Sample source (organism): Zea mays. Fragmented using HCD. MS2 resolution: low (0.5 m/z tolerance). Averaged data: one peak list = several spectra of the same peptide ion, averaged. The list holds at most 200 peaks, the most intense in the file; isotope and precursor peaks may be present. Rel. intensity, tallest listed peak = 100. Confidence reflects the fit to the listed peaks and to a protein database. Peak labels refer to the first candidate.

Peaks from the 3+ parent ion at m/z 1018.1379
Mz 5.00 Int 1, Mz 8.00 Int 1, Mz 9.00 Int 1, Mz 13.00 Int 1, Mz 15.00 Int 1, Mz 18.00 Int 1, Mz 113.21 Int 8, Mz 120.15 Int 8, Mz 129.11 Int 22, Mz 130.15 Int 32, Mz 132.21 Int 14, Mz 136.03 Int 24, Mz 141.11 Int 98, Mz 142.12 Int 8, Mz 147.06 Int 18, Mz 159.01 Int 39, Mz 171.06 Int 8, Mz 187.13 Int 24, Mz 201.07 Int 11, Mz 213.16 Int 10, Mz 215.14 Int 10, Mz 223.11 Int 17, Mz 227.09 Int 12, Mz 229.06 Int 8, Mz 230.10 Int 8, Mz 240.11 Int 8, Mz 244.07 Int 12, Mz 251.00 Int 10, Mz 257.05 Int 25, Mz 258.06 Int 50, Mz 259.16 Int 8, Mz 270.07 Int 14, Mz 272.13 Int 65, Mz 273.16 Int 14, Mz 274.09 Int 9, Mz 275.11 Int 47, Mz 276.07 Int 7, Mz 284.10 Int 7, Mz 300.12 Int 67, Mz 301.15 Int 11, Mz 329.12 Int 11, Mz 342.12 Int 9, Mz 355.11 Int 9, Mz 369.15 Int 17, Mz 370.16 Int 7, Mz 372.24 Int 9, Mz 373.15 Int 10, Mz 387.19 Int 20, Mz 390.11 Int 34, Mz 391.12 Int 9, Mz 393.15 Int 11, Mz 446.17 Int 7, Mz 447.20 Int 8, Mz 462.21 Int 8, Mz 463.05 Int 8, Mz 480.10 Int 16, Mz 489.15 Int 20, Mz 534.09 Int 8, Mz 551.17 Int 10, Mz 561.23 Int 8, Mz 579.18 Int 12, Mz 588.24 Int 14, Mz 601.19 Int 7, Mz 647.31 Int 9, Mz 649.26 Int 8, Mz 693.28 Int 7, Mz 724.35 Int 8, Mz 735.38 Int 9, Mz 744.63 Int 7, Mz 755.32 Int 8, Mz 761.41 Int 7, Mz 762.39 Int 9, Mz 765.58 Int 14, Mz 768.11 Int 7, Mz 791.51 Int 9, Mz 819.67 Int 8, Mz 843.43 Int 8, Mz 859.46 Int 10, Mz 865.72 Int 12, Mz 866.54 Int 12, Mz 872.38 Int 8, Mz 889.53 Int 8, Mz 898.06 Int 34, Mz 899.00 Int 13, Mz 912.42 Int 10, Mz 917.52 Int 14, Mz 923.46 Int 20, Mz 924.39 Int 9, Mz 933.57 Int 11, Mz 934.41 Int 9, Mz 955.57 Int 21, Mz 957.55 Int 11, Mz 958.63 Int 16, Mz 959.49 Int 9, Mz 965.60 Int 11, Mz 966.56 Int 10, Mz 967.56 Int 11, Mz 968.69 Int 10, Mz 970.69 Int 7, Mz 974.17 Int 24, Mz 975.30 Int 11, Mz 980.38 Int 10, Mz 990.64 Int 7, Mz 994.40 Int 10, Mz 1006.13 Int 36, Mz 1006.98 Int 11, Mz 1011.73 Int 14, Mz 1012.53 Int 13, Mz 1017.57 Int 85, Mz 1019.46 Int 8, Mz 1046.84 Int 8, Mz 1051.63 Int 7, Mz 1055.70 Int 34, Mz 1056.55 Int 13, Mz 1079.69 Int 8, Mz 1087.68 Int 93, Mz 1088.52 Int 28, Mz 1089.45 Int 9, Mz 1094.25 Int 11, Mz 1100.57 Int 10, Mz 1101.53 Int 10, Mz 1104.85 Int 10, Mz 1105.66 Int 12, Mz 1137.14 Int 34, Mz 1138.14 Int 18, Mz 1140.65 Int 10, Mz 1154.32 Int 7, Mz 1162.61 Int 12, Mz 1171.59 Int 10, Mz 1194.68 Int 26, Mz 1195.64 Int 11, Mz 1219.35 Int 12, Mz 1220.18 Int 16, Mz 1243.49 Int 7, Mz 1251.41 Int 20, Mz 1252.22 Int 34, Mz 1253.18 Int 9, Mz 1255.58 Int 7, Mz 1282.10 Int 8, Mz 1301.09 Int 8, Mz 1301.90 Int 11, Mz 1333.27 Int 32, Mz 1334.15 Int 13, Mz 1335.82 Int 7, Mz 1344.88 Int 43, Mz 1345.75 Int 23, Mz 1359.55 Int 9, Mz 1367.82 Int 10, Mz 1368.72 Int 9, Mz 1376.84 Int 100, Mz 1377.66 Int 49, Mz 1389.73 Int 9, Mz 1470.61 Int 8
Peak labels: y1 = 147.06 | y2 = 275.11 | y3 = 390.11 | y4 = 489.15 | y5 = 588.24 | y6 = 735.38 | y8 = 923.46 | y8++ = 462.21 | y9 = 994.40 | y12 = 1255.58 | y15++ = 791.51 | y17++ = 898.06 | y18++ = 955.57 | y19++ = 1006.13 | y20++ = 1087.68 | y21++ = 1137.14 | y22++ = 1194.68 | y23++ = 1252.22 | y24++ = 1333.27 | y25++ = 1376.84 | y26++ = 1470.61 | b2 = 300.12 | b3 = 387.19 | b25++ = 1389.73 | y2-NH3 = 258.06 | y3-NH3 = 373.15 | b3-H2O = 369.15 | b5-H2O = 647.31 | a2 = 272.13 | imm(F) = 120.15 | imm(Y) = 136.03 | imm(W) = 159.01 | y3 iso1 = 391.12 | y8 iso1 = 924.39
Match: IWSYN[Deamidated]DVYTDGRPTQGGFASTM[Oxidation]VVDQK, 98%
Modified residues: deamidation on N5 and oxidation on M22 | Chemical formula: C134H198N34O46S | Intensity explained: 39% | Bonds covered: 20 of 26 | Order not fixed by the main ion series: G11-R12, P13-Q15, G16-F18, S20-T21